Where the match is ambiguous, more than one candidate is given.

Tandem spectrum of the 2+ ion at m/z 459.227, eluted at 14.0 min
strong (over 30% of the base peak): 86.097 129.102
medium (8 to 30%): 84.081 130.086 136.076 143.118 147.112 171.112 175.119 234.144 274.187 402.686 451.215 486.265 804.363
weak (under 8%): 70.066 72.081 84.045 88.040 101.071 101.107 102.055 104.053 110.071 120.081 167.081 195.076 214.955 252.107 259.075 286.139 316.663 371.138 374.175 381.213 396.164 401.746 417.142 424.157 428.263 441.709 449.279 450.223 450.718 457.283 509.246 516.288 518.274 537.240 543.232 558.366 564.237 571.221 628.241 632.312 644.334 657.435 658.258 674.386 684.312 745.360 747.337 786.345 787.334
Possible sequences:
  LGDNHFSK - almost certain
PTMs: none; Matched intensity: 70%; Cleavages seen: 7 of 7; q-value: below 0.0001; Organism: Nasonia vitripennis; Measured neutral mass: 916.439 Da; Residues the ladder does not order: none
Fragment matches: 147.112 is y1+; 234.144 is y2+; 381.213 is y3+; 518.274 is y4+; 632.312 is y5+; 316.663 is y5++; 747.337 is y6+; 374.175 is y6++; 804.363 is y7+; 402.686 is y7++; 171.112 is b2+; 286.139 is b3+; 537.240 is b5+; 684.312 is b6+; 129.102 is y1-H2O+; 130.086 is y1-NH3+; 786.345 is y7-H2O+; 787.334 is y7-NH3+; 143.118 is a2+; 509.246 is a5+; 450.223 is precursor-H2O++; 450.718 is precursor-NH3++; 252.107 is int(NH); 424.157 is int(GDNH); 84.081 is imm(K-NH3); 86.097 is imm(L/I); 88.040 is imm(D); 101.107 is imm(K); 110.071 is imm(H); 120.081 is imm(F)

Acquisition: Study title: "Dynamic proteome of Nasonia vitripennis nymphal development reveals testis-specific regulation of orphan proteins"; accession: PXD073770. Source organism: Nasonia vitripennis. Protein cleavage by trypsin. For these measurements the instrument was Q Exactive HF.